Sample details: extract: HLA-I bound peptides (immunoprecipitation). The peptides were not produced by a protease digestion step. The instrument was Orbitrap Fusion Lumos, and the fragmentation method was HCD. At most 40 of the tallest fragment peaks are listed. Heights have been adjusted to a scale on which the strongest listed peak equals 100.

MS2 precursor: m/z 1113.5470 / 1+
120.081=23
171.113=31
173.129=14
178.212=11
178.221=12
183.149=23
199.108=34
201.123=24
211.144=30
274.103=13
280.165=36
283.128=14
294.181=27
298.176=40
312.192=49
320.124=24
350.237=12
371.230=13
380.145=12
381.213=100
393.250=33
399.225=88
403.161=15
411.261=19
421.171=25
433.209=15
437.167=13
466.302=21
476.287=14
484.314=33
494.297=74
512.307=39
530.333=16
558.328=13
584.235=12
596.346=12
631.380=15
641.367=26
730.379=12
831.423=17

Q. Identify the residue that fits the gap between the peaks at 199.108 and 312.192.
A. It works out to 113.084, which fits leucine or isoleucine (L/I) (residue mass 113.084).

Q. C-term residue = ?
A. Y (tyrosine).

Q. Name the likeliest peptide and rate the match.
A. TPLSLFGDTY 0.99

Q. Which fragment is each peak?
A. immonium F 120.08; a2 171.11; b2 199.11; internal GDT 274.10; internal PLS-18 280.17; y2 283.13; internal PLS 298.18; b3 312.19; internal FGD 320.12; a4 371.23; y3-18 380.15; b4 399.23; internal PLSL 411.26; internal FGDT 421.17; internal LFGD 433.21; y4-18 437.17; a5 484.31; b5-18 494.30; b5 512.31; internal PLSLF 558.33; y5-18 584.24; b6-18 641.37; b8 831.42

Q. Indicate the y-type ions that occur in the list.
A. y2.

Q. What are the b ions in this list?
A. b2, b3, b4, b5 and b8.